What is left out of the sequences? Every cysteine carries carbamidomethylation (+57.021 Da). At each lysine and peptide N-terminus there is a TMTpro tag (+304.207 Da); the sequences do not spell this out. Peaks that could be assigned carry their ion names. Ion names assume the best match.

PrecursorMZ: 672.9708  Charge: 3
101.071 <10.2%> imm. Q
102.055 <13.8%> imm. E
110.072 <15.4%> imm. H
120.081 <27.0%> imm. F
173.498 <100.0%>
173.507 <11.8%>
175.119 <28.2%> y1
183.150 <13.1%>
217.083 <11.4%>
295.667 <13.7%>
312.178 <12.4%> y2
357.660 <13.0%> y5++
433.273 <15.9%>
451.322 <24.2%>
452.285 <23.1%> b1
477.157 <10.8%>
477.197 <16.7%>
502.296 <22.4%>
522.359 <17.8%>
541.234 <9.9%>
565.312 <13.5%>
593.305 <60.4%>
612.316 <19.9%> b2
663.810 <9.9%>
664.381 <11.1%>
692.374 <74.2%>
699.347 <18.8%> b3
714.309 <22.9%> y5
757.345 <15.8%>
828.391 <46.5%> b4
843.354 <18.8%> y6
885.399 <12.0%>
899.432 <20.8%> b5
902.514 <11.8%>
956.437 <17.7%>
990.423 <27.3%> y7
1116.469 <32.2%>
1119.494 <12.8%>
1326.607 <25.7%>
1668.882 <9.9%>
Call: FCSEAQFECQNHR
Certainty: 99%
Modifications: only the fixed ones | Taxon: Mus musculus | Order taken from the database: C9-N11

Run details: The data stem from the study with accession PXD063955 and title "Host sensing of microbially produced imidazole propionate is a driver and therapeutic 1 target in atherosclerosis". Sample organism: Mus musculus. The proteins underwent trypsin digestion. Instrument: Orbitrap Fusion; fragmentation: HCD.